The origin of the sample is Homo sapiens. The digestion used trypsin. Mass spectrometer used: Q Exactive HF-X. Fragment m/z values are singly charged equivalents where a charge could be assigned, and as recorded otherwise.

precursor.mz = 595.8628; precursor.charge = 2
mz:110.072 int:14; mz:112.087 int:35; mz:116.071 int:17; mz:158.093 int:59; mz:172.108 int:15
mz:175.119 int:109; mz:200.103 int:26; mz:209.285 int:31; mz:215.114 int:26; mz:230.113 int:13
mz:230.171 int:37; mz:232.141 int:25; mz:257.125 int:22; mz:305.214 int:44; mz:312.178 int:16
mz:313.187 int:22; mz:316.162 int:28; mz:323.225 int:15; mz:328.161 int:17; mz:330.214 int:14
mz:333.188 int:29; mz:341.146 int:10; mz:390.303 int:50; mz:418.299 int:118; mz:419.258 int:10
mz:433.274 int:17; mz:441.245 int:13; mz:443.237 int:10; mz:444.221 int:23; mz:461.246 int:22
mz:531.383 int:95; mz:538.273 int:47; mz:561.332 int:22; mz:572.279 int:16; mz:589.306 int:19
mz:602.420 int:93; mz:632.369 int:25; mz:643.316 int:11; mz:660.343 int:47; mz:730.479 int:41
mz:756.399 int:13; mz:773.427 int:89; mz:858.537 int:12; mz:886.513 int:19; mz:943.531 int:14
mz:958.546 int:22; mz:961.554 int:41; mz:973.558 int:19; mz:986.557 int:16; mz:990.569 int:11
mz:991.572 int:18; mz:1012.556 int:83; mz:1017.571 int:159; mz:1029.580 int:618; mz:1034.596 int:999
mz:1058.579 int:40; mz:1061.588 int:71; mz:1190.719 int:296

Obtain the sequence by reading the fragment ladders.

For precursor m/z 595.8628 and charge 2+: neutral mass 1189.711 Da.

The y series goes from the C-terminus, and its starting value is water plus a proton (19.018):
y1 175.119: +156.101 = R
y2 232.141: +57.022 = G
y3 333.188: +101.047 = T
y4 461.246: +128.058 = Q
y5 589.306: +128.060 = Q
y6 660.343: +71.037 = A
y7 773.427: +113.084 = L/I
Subtract the last y ion from the whole peptide (MH+): 417.29 = L/I with the terminal +304.21

Take a proton (1.007) as the start and read the b series from the N-terminus:
b1 418.299: +417.292 = L/I with the terminal +304.21
b2 531.383: +113.084 = L/I
b3 602.420: +71.037 = A
b4 730.479: +128.059 = Q
b5 858.537: +128.058 = Q
Remainder from the last b ion to MH+ minus water: 314.17 = a gap, not read here

The matched peptide is (tmtpro)-ILAQQTGR, calculated mass 1189.710 Da. Caveat: nothing in these steps tells L from I.

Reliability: very strong, 99%
Peak assignments: precursor (1190.72); b1 (418.30); y1 (175.12); b2 (531.38); b3 (602.42); y7 (773.43); y1-NH3 (158.09); a1 (390.30); y6 (660.34); cleaved tag (305.21); b4 (730.48); immonium R-NH3 (112.09); y3 (333.19); y3-NH3 (316.16); y2-NH3 (215.11); y2 (232.14); y4-NH3 (444.22); y4 (461.25); internal LAQ (313.19); y5 (589.31); internal AQQ (328.16); y5-NH3 (572.28); internal LAQQ (441.25); y7-NH3 (756.40); b5 (858.54); y6-NH3 (643.32); y4-H2O (443.24)